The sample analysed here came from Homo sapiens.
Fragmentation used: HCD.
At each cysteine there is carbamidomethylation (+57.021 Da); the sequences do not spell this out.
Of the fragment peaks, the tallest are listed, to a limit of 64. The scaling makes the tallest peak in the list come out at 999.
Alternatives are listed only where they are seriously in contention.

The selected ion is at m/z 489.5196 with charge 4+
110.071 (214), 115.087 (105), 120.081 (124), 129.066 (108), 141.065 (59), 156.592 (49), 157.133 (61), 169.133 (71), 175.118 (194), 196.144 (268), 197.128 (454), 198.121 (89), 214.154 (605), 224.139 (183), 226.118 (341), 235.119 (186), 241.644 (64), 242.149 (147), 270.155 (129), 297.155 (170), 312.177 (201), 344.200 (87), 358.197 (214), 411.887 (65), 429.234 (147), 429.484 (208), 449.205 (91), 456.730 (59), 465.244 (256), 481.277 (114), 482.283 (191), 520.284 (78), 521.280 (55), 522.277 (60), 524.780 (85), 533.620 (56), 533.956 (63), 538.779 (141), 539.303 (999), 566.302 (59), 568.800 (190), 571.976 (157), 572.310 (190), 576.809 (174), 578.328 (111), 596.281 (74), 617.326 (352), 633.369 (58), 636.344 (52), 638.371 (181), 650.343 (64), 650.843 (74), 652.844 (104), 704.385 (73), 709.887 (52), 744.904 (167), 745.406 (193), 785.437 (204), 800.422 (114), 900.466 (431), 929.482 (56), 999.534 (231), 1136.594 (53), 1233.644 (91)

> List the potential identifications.
1) QLPQALAPHVDFVGGLHR [0.99]

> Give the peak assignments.
110.071  H immonium
120.081  F immonium
156.592  y2 2+
175.118  y1
198.121  internal-PQ-CO
214.154  a2
224.139  b2-H2O
226.118  internal-PQ
235.119  internal-PH
241.644  y4 2+
242.149  b2
270.155  y5 2+
297.155  internal-PQA
312.177  y2
411.887  y11 3+
429.234  y16 4+
429.484  y16 4+ isotope
481.277  internal-PQALA
482.283  y4
520.284  b5-H2O
522.277  y5-NH3
539.303  y5
568.800  y10 2+
571.976  y16 3+
572.310  y16 3+ isotope
576.809  b11-H2O 2+
578.328  internal-PQALAP
596.281  internal-PHVDF
617.326  y11 2+
633.369  b6-H2O
638.371  y6
650.343  b12-H2O 2+
650.843  b12-H2O 2+ isotope
652.844  y12 2+
744.904  y14 2+
745.406  y14 2+ isotope
785.437  y7
800.422  y15-NH3 2+
900.466  y8
999.534  y9
1136.594  y10
1233.644  y11